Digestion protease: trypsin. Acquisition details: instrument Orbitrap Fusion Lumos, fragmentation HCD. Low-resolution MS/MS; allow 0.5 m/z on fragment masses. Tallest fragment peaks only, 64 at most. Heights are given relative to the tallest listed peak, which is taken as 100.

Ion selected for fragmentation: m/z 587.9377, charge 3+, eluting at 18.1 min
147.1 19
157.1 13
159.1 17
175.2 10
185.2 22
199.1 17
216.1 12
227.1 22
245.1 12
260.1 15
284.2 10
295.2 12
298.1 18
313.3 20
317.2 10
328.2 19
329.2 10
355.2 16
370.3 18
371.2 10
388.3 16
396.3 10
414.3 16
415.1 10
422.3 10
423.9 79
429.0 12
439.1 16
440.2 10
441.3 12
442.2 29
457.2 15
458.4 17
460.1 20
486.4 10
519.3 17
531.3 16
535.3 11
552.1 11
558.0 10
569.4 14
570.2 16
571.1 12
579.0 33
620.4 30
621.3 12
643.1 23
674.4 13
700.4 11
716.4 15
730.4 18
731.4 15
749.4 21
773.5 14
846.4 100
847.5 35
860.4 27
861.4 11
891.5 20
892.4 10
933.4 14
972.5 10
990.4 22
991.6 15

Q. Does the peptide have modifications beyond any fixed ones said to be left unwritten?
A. The answer is no.

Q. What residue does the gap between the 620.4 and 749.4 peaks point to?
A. Here the gap is 129.0, a match for glutamate (E) with its residue mass of 129.0.

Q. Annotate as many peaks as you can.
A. 147.1 y1 +K, 388.3 y3 +QL, 519.3 y4 +M, 620.4 y5 +T, 749.4 y6 +E, 846.4 y7 +P, 423.9 y7++, 933.4 y8 +S, 990.4 y9 +G, 245.1 b2 +ED, 460.1 b5 +AGS, 370.3 y3-H2O, 227.1 b2-H2O, 298.1 b3-H2O, 442.2 b5-H2O, 260.1 y2 or y4++, 621.3 y5 M+1, 847.5 y7 M+1, 991.6 y9 M+1

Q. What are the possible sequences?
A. EDAGSPSQGSPETMQLK
Estimated confidence: 0.99

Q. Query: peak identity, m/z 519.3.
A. At m/z 519.3 the ion is y4, which denotes the last 4 residues (MQLK), charge 1+.

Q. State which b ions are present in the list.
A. b2 and b5.

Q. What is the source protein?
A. Y+L amino acid transporter 2 (Slc7a6, Q8BGK6), residues 26 to 42.